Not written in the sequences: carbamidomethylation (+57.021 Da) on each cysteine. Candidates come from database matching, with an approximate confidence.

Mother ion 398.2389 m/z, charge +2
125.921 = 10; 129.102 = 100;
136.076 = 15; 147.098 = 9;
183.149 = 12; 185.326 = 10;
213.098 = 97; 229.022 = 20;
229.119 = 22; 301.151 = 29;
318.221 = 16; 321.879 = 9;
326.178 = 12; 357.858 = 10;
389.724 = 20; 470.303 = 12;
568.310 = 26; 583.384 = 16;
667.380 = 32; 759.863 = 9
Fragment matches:
- 213.10: y2 +HG
- 326.18: y3 +I
- 568.31: y5 +EL
- 667.38: y6 +V
- 470.30: b4
- 583.38: b5 +I
- 389.72: prec-NH3^2
- 229.12: int(VE)
Shortlist:
1) KVELIHG (confidence 99%)
Modifications: none; Explained intensity: 49%; Backbone bonds with an ion: 4 of 6; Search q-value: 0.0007; Protein match: Cytoskeleton-associated protein 5 (CKAP5, Q14008); Residues: 496-502

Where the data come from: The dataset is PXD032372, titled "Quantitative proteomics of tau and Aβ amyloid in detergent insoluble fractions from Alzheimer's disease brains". Sample source (organism): Homo sapiens. Sample details: material: frontal cortex; clinical group: Alzheimer's disease. Enzyme used for proteolysis: Lys-N. Note that the data were acquired on Orbitrap Eclipse with HCD fragmentation.